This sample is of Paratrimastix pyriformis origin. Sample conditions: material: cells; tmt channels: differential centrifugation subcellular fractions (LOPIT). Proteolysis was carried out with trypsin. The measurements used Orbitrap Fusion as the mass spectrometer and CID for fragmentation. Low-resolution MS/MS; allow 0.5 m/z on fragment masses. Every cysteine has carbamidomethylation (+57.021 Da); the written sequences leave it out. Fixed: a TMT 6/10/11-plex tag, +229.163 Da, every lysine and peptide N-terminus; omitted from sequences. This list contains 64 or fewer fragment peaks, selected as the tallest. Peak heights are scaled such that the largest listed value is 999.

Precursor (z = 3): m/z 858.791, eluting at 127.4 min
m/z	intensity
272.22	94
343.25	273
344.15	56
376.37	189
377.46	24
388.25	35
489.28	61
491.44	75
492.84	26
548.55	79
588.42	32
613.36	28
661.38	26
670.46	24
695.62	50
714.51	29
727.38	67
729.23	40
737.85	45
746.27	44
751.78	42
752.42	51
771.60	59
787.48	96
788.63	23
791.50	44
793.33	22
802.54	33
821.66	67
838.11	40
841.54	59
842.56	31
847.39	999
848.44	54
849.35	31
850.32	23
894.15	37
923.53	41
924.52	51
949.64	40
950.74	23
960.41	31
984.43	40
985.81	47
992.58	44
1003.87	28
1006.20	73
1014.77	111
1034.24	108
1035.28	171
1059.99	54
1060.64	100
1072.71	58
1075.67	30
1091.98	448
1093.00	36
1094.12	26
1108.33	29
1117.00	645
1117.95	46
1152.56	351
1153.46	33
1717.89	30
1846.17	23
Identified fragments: 1117.00 is b19(2+) | 1152.56 is b20(2+) | 343.25 is y3 | 272.22 is y2 | 727.38 is b6 | 841.54 is y7-NH3 | 1072.71 is y9 | 1059.99 is b18(2+) | 924.52 is y16(2+) | 695.62 is b12(2+) | 923.53 is b16(2+) | 388.25 is b2 | 802.54 is b14(2+) | 842.56 is y7-NH3 iso1 | 714.51 is y12(2+) | 613.36 is b4 | 670.46 is b5 | 1846.17 is b16
Peptide call: GTPQGGPPPENQITLECLLAPR
Reliability: strong, 90%
Not ruled out: none in contention
Molecular formula: C109[13C]4H185N30[15N]O35S
Theoretical neutral mass: 2573.3475 Da
Share of listed intensity explained: 34%
Bonds covered: 12 of 21
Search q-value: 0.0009
Protein match: Ribonuclease TUDOR 1 (PAPYR_394, A0ABQ8UVL2)
Species: Paratrimastix pyriformis
Observed mass: 2573.351 Da
Cleavage: one end was not made by the enzyme
Order not fixed by the main ion series: G1-T2, P3-Q4, P7-E10, N11-Q12, L15-E16, C17-L18, P21-R22